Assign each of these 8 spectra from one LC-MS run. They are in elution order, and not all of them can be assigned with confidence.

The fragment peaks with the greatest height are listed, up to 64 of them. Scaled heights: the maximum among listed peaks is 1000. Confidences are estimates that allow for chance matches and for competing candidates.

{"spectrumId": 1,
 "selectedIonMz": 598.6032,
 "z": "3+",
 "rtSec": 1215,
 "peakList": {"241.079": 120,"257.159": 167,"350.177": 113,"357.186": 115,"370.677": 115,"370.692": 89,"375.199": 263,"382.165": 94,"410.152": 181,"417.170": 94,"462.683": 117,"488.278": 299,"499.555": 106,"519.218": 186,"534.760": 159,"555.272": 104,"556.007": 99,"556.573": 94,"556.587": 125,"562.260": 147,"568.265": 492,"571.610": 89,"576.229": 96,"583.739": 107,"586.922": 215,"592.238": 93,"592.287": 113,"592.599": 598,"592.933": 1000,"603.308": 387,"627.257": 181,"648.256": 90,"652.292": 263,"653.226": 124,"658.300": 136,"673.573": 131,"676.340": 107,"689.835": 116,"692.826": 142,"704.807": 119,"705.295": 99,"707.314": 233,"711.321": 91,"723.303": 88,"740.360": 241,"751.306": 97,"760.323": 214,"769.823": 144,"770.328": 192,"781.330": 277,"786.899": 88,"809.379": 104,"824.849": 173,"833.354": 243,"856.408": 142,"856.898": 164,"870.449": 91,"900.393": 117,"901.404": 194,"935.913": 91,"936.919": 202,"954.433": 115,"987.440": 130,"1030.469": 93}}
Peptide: KQELEEIC[Carbamidomethyl]HDLEAR plus an aluminium ion in place of three protons (+23.958 Da), site not determined (prob. 0.90)
Peak labels:
| m/z | ion |
|---|---|
| 257.16 | b2+ |
| 357.19 | y3-H2O+ |
| 370.69 | y6++ |
| 375.20 | y3+ |
| 382.17 | b6-H2O++ |
| 488.28 | y4+ |
| 519.22 | b8-NH3++ |
| 583.74 | y9++ |
| 592.60 | p-H2O+++ |
| 592.93 | p-NH3+++ |
| 603.31 | y5+ |
| 648.26 | y10++ |
| 704.81 | y11++ |
| 740.36 | y6+ |
| 760.32 | y12-H2O++ |
| 781.33 | b6+ |
| 824.85 | y13-NH3++ |
| 833.35 | y13++ |
| 900.39 | y7+ |

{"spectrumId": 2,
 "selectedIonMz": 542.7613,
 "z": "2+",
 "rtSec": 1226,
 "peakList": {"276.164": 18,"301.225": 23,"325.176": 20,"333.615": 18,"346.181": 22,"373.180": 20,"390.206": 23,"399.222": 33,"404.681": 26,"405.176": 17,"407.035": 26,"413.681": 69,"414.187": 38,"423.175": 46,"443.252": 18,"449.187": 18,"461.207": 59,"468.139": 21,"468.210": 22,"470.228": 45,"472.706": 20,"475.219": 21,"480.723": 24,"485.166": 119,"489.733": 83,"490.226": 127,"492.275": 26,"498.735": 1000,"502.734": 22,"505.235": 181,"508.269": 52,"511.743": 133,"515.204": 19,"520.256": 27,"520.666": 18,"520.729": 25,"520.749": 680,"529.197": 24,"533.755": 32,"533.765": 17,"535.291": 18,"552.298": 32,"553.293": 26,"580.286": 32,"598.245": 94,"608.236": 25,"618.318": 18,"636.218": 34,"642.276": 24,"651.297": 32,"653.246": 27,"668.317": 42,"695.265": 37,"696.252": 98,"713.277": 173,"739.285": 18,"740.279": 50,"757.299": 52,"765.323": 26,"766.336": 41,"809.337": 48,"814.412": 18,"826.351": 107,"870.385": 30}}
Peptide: TLLDIDNTR with an aluminium ion in place of three protons (+23.958 Da); the site is not settled (prob. 0.40)
Peak labels:
| m/z | ion |
|---|---|
| 276.16 | y2+ |
| 373.18 | y3-NH3+ |
| 390.21 | y3+ |
| 449.19 | b4-H2O+ |
| 505.24 | y4+ |
| 533.76 | p-H2O++ |
| 580.29 | b5+ |
| 618.32 | y5+ |
| 739.29 | y6-H2O+ |
| 740.28 | y6-NH3+ |
| 757.30 | y6+ |
| 870.39 | y7+ |

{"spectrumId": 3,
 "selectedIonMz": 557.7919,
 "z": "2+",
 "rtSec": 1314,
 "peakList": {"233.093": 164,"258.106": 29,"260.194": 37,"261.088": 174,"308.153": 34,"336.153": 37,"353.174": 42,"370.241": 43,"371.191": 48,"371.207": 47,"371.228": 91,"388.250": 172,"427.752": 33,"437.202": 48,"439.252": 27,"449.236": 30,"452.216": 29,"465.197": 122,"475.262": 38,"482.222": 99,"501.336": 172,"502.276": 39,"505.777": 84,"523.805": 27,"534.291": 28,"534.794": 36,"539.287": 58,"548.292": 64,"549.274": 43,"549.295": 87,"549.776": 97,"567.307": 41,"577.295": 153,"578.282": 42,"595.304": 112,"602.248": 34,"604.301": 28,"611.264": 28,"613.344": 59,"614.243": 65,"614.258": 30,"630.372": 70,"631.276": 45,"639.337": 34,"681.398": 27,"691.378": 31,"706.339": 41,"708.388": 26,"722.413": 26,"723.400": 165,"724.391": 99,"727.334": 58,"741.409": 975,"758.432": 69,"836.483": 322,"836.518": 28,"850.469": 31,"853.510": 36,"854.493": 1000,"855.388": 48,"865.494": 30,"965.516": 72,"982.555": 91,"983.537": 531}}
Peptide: MELQ[Ammonia-loss]EIQLK (prob. 0.70); MEIQ[Ammonia-loss]EIQLK (prob. 0.05)
The sequence fits with Ile and with Leu.
Peak labels (best match):
| m/z | ion |
|---|---|
| 233.09 | a2+ |
| 260.19 | y2+ |
| 261.09 | b2+ |
| 370.24 | y3-H2O+ |
| 371.19 | int EIQ |
| 371.21 | y6++ |
| 371.23 | y3-NH3+ |
| 388.25 | y3+ |
| 427.75 | y7++ |
| 482.22 | int Q[Ammonia-loss]EIQ |
| 501.34 | y4+ |
| 549.27 | p-NH3++ |
| 613.34 | y5-NH3+ |
| 614.24 | b5+ |
| 630.37 | y5+ |
| 723.40 | y6-H2O+ |
| 724.39 | y6-NH3+ |
| 727.33 | b6+ |
| 741.41 | y6+ |
| 836.48 | y7-H2O+ |
| 854.49 | y7+ |
| 855.39 | b7+ |
| 965.52 | y8-H2O+ |
| 983.54 | y8+ |

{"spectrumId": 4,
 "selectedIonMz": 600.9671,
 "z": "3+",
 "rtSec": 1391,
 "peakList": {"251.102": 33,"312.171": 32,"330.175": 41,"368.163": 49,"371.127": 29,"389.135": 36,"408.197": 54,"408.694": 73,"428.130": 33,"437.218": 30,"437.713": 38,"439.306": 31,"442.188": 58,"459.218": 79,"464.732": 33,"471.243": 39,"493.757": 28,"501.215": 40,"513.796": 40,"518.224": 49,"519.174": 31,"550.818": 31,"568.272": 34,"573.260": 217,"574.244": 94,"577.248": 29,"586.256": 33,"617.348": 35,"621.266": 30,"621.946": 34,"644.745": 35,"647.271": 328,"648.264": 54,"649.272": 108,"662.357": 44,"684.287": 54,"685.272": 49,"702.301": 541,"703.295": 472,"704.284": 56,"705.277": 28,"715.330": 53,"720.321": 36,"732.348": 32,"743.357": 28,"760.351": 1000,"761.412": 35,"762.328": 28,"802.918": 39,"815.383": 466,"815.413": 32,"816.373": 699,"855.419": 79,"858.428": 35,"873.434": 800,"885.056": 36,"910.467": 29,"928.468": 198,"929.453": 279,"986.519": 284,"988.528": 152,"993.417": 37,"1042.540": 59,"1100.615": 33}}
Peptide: KMEEEILLLED[Dehydrated]QNSK (prob. 0.65); KMEEEILLLEDQNS[Dehydrated]K (prob. 0.20); KMEEEILLLE[Dehydrated]DQNSK (prob. 0.05)
The peaks do not settle the modification site.
Peak labels (best match):
| m/z | ion |
|---|---|
| 251.10 | b4-NH3++ |
| 330.18 | y3-H2O+ |
| 408.20 | y7++ |
| 437.22 | b7++ |
| 459.22 | y4-NH3+ |
| 464.73 | y8++ |
| 493.76 | b8++ |
| 501.22 | int EEEI |
| 518.22 | b4+ |
| 519.17 | int MEEE |
| 573.26 | y5+ |
| 647.27 | b5+ |
| 684.29 | y6-H2O+ |
| 685.27 | y6-NH3+ |
| 702.30 | y6+ |
| 760.35 | b6+ |
| 815.38 | y7+ |
| 855.42 | b7-H2O+ |
| 873.43 | b7+ |
| 910.47 | y8-H2O+ |
| 928.47 | y8+ |
| 986.52 | b8+ |

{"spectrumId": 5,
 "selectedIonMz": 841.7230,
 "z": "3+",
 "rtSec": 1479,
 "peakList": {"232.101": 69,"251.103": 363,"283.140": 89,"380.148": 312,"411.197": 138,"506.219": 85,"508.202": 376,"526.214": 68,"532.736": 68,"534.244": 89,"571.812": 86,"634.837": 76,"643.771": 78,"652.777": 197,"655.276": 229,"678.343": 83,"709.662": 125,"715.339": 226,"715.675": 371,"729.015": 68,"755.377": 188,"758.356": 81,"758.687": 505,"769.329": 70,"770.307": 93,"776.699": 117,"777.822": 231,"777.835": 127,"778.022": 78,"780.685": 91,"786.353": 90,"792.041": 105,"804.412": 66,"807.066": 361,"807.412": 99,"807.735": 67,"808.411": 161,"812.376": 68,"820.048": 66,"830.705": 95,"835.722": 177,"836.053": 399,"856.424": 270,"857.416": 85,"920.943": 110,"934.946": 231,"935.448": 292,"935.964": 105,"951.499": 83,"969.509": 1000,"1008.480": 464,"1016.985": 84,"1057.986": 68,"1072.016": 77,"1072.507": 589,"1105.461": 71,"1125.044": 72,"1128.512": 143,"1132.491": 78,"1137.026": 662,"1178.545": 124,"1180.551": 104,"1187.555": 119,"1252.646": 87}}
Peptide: FLSNGHVTIPGQQDKDMFQETM (prob. 0.90)
Peak labels:
| m/z | ion |
|---|---|
| 251.10 | y2+ |
| 283.14 | int PGQ |
| 380.15 | y3+ |
| 411.20 | int PGQQ |
| 506.22 | y8-H2O++ |
| 508.20 | y4+ |
| 655.28 | y5+ |
| 755.38 | b7+ |
| 777.84 | y13++ |
| 835.72 | p-H2O+++ |
| 836.05 | p-NH3+++ |
| 856.42 | b8+ |
| 934.95 | b17++ |
| 935.45 | b17++ isotope |
| 951.50 | b9-H2O+ |
| 969.51 | b9+ |
| 1008.48 | b18++ |
| 1072.51 | b19++ |
| 1128.51 | b20-NH3++ |
| 1137.03 | b20++ |
| 1178.55 | b21-H2O++ |
| 1187.56 | b21++ |

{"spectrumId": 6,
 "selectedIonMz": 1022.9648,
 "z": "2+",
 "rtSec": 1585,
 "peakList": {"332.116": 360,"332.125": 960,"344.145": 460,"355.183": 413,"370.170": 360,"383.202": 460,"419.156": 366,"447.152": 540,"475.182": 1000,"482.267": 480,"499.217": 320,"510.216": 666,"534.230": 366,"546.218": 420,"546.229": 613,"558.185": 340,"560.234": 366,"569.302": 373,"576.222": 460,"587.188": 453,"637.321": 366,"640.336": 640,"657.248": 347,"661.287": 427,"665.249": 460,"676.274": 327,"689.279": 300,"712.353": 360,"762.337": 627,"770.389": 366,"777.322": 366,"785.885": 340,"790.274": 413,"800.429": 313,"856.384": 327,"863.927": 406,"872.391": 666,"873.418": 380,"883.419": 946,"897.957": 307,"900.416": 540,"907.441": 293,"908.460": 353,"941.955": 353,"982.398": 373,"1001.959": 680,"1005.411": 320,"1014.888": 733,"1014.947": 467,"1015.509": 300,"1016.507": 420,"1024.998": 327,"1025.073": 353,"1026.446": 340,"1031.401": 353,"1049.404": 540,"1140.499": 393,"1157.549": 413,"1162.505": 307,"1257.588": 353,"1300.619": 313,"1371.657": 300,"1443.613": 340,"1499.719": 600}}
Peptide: VEDMAELTC[Carbamidomethyl]LNEASVLHN (prob. 0.99)
Peak labels:
| m/z | ion |
|---|---|
| 332.13 | int MAE |
| 344.15 | b3+ |
| 383.20 | y3+ |
| 447.15 | int EDMA |
| 475.18 | b4+ |
| 482.27 | y4+ |
| 546.22 | b5+ |
| 569.30 | y5+ |
| 640.34 | y6+ |
| 657.25 | b6-H2O+ |
| 785.89 | y14++ |
| 883.42 | y8+ |
| 900.42 | y16-NH3++ |
| 1031.40 | b9-H2O+ |
| 1162.51 | b10+ |
| 1257.59 | y11+ |
| 1499.72 | y13+ |

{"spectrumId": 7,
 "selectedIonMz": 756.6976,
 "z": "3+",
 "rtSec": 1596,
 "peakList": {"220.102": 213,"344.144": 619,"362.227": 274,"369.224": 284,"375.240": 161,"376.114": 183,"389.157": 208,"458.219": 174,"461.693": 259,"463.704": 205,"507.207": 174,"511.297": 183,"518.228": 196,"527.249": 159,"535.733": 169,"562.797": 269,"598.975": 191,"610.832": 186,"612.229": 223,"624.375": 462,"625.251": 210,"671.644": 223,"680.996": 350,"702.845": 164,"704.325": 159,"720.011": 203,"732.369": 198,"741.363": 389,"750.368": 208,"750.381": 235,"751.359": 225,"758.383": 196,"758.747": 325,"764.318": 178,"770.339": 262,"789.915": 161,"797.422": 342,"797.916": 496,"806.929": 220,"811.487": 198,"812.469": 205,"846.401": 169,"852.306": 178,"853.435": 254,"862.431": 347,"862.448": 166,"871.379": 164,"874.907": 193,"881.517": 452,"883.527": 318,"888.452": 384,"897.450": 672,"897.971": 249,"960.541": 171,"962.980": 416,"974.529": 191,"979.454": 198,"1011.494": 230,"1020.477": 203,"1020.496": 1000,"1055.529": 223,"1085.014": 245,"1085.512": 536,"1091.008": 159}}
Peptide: VEDMAELT[Dehydrated]C[Carbamidomethyl]LNEASVLHNLK (prob. 0.45); VEDMAELTC[Carbamidomethyl]LNE[Dehydrated]ASVLHNLK (prob. 0.35); VEDMAE[Dehydrated]LTC[Carbamidomethyl]LNEASVLHNLK (prob. 0.05)
The peaks do not settle the modification site.
Peak labels (best match):
| m/z | ion |
|---|---|
| 344.14 | b3+ |
| 362.23 | y6++ |
| 376.11 | int EDM |
| 511.30 | y4+ |
| 562.80 | y10++ |
| 610.83 | y11-NH3++ |
| 624.38 | y5+ |
| 732.37 | y13-NH3++ |
| 770.34 | b7-H2O+ |
| 797.42 | y14++ |
| 853.44 | y15-NH3++ |
| 871.38 | b8+ |
| 881.52 | y8+ |
| 888.45 | y16-H2O++ |
| 897.45 | y16++ |
| 962.98 | y17++ |
| 1011.49 | y18-H2O++ |
| 1020.50 | y18++ |
| 1085.01 | y19++ |
| 1085.51 | y19++ isotope |

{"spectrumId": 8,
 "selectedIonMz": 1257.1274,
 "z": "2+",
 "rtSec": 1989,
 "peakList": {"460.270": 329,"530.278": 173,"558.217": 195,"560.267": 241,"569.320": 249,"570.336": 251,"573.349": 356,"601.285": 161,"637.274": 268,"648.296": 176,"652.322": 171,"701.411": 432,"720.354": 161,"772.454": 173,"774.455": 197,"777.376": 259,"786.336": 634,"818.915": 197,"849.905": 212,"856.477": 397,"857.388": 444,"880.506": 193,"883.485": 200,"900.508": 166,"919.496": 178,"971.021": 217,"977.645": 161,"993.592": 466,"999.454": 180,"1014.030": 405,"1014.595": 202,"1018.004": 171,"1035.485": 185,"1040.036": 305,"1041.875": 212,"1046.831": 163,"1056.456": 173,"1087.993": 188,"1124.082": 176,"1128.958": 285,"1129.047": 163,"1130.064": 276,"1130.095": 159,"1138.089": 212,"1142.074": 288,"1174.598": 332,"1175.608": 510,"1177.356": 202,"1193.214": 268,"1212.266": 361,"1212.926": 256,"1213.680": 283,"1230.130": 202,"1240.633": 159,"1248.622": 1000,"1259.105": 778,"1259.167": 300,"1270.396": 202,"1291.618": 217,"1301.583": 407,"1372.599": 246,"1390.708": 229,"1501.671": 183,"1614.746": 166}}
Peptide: [Delta:H(2)C(2)]-LEGDSTDLSDQIAELQAQIAELK (prob. 0.40)
Peak labels:
| m/z | ion |
|---|---|
| 460.27 | y4+ |
| 573.35 | y5+ |
| 701.41 | y6+ |
| 772.45 | y7+ |
| 857.39 | b8+ |
| 883.49 | y8-NH3+ |
| 900.51 | y8+ |
| 1213.68 | y11+ |
| 1248.62 | p-NH3++ |

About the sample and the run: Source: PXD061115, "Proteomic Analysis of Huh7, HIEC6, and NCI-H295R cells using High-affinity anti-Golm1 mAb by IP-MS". Source species: Homo sapiens. Experimental condition: strain: NCI-H295R; treatment: control IgG pull-down; extract: immunoprecipitation. The proteins underwent trypsin digestion. Source instrument: Bruker Daltonics timsTOF series.